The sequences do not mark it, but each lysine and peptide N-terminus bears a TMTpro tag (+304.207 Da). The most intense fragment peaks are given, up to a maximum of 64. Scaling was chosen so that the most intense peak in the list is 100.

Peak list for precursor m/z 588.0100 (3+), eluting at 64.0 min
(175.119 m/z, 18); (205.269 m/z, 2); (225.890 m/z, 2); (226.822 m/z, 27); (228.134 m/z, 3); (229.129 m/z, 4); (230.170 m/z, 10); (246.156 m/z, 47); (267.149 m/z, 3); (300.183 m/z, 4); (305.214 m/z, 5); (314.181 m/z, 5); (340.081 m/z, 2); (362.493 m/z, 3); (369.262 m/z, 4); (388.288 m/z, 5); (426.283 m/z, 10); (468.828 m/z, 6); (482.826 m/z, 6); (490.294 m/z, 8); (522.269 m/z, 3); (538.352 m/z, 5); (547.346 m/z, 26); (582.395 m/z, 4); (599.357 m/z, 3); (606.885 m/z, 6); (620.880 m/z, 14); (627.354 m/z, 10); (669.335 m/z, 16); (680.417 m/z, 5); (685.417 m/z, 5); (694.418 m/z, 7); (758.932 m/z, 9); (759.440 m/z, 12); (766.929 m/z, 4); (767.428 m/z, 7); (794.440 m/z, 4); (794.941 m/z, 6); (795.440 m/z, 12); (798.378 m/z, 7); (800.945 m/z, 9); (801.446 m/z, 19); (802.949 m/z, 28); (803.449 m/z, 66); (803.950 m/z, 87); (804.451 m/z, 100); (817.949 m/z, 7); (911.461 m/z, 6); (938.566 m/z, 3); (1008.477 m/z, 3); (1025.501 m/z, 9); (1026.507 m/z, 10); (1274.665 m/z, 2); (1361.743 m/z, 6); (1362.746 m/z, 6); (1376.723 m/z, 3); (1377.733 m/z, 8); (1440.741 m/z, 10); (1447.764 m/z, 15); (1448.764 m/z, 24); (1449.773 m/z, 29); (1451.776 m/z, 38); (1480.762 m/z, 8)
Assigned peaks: 175.119 = y1+, 246.156 = y2+, 522.269 = y4+, 669.335 = y5+, 798.378 = y6+, 911.461 = y7+, 1025.501 = y8+, 369.262 = b1++, 426.283 = b2++, 482.826 = b3++, 547.346 = b4++, 620.880 = b5++, 694.418 = b6++, 758.932 = b7++, 229.129 = y2-NH3+, 1008.477 = y8-NH3+, 305.214 = whole tag, 759.440 = b7++ M+1, 1026.507 = y8+ M+1
Top hit: KNIEFFEAR
P(correct): 0.99
Mods: only the fixed ones
Calculated monoisotopic mass: 1761.0070 Da
Residues the ladder does not order: none

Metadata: The peptides come from proteins digested with trypsin. The spectra were recorded on Orbitrap Fusion Lumos.